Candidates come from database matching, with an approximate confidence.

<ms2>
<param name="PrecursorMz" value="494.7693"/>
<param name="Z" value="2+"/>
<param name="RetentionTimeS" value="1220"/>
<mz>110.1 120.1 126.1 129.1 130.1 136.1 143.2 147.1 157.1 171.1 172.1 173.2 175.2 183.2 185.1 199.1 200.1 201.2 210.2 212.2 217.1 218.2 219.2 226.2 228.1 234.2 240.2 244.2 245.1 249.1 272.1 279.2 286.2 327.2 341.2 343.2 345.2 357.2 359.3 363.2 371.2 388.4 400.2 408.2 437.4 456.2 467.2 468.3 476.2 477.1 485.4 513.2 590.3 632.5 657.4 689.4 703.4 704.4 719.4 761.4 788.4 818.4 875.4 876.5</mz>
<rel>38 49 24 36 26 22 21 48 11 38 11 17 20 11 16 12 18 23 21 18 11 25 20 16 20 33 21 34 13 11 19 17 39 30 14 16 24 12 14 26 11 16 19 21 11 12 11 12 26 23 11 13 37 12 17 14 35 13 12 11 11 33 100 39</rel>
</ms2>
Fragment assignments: {"875.4": "y8", "147.1": "y1", "876.5": "y8+i", "286.2": "b3", "171.1": "b2", "590.3": "y5", "129.1": "y1-H2O", "703.4": "y6", "234.2": "y2", "818.4": "y7", "363.2": "y3", "476.2": "y4", "143.2": "a2", "704.4": "y6+i", "513.2": "b5", "217.1": "y2-NH3"}
Interpretation: LGDLNIESK
Confidence: 99%
Modified residues: none
Error: +0.4 ppm
Matched intensity: 39%
Bond coverage: 8 of 8
Taxon: Mus musculus
Measured neutral mass: 987.524 Da
Stretches of unproven order: none

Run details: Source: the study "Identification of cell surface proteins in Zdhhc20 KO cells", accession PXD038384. Organism(s): Mus musculus. Digestion: trypsin. For these measurements the instrument was Orbitrap Fusion Lumos and fragmentation was done by HCD. Low-resolution MS/MS; allow 0.5 m/z on fragment masses.